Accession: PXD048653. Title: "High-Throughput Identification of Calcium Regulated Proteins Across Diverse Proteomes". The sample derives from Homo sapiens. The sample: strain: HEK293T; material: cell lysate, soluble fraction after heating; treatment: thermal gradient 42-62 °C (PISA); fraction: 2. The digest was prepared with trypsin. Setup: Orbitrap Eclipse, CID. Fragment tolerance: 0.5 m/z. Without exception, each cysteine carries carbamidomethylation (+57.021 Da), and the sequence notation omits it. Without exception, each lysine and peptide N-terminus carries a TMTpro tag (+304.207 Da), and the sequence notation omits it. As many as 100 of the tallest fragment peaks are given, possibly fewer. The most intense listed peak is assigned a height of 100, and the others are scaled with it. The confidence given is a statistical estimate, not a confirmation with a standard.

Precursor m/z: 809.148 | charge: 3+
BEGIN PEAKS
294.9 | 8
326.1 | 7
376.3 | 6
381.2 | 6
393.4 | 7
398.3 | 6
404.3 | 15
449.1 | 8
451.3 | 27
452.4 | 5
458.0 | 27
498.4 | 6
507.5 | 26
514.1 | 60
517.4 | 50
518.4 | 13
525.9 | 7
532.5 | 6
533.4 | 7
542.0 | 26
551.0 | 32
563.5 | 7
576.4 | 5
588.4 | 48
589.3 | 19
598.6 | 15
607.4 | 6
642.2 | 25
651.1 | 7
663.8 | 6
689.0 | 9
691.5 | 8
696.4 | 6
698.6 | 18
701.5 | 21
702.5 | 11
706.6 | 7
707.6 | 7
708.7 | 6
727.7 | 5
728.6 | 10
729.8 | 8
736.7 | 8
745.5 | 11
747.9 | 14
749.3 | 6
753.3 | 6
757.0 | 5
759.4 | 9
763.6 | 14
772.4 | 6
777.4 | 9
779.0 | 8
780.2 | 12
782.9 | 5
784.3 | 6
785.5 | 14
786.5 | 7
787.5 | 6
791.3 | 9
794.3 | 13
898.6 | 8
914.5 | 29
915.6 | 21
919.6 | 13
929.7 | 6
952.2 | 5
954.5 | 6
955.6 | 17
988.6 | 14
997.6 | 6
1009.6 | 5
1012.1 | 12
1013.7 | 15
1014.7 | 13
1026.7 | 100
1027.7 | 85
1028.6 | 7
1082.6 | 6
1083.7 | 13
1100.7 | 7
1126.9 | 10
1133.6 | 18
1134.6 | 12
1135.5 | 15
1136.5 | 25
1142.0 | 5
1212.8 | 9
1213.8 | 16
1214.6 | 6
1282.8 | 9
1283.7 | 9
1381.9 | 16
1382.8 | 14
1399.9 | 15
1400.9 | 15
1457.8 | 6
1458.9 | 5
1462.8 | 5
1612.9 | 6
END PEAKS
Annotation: y(1) +K at 451.3 | y(2) +H at 588.4 | y(2)²⁺ at 294.9 | y(3) +I at 701.5 | y(5) +DL at 929.7 | y(6) +P at 1026.7 | y(6)²⁺ at 514.1 | y(7)²⁺ +V at 563.5 | y(8) +S at 1212.8 | y(16)²⁺ at 1012.1 | b(1) +V at 404.3 | b(2) +L at 517.4 | b(4) +PN at 728.6 | b(5) +G at 785.5 | b(6) +E at 914.5 | b(6)²⁺ at 458.0 | b(7) +V at 1013.7 | b(7)²⁺ at 507.5 | b(8) +S at 1100.7 | b(8)²⁺ at 551.0 | b(9) +L at 1213.8 | b(11) +SV at 1399.9 | b(15)²⁺ at 919.6 | y(6)-NH3 at 1009.6 | b(8)-H2O at 1082.6 | b(8)-NH3 at 1083.7 | b(10)-NH3 at 1283.7 | b(11)-H2O²⁺ at 691.5 | a(1) at 376.3 | b(8)-H2O²⁺ or y(12)-H2O³⁺ at 542.0 | b(9)-H2O²⁺ or y(8)-NH3²⁺ at 598.6 | y(1)+i at 452.4 | b(2)+i at 518.4 | y(2)+i at 589.3 | y(3)+i at 702.5 | b(5)+i at 786.5 | b(6)+i at 915.6 | b(9)+i at 1214.6 | b(11)+i at 1400.9
Potential peptides:
#1 VLPNGEVSLSVPDLIHK	high
Intensity explained: 54%
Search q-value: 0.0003
Measured neutral mass: 2424.422 Da